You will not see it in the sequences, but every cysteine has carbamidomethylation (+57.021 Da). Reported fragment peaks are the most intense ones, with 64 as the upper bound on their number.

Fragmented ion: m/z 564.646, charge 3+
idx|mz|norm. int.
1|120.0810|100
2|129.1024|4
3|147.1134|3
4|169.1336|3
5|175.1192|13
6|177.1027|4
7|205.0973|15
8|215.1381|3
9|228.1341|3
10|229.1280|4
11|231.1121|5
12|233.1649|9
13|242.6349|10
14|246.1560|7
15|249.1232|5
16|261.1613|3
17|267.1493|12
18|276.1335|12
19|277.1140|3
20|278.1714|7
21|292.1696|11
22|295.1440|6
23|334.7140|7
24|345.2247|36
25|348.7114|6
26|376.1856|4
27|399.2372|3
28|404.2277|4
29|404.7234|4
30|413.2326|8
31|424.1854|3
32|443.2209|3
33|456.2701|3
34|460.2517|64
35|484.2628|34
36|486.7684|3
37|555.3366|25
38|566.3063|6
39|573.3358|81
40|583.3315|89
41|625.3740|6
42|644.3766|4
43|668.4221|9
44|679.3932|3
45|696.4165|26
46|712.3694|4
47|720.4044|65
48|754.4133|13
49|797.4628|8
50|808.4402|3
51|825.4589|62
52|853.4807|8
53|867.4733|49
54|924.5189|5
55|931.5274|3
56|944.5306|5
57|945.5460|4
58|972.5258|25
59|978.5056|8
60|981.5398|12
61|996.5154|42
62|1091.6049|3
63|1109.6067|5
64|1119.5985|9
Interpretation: QRAQVIEFFIDVAR
P(correct): 99%
Close rivals: -
PTMs: none; Order not shown by the fragments: Q1-Q4
Fragment matches:
F immonium 120.0810
y1 175.1192
int(QV) 228.1341
y2-NH3 229.1280
int(FI-CO) 233.1649
b4 2+ 242.6349
y2 246.1560
int(FI) 261.1613
int(FF-CO) 267.1493
b5 2+ 292.1696
int(FF) 295.1440
y3 345.2247
b6 2+ 348.7114
int(FID) 376.1856
b7-H2O 2+ 404.2277
b7-NH3 2+ 404.7234
b7 2+ 413.2326
int(EFF) 424.1854
y4-NH3 443.2209
a4 456.2701
y4 460.2517
b4 484.2628
b8 2+ 486.7684
a5 555.3366
b5-NH3 566.3063
y5 573.3358
b5 583.3315
a6 668.4221
b6-NH3 679.3932
b6 696.4165
y6 720.4044
a7 797.4628
b7 825.4589
y7 867.4733
a8 944.5306
b8 972.5258
y8-H2O 978.5056
y8 996.5154
a9 1091.6049
y9 1109.6067
b9 1119.5985

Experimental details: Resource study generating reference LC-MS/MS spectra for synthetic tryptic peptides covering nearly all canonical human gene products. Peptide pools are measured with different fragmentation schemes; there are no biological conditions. Sample conditions: run type: standard. Acquired with HCD fragmentation. Origin: chemical peptide synthesis.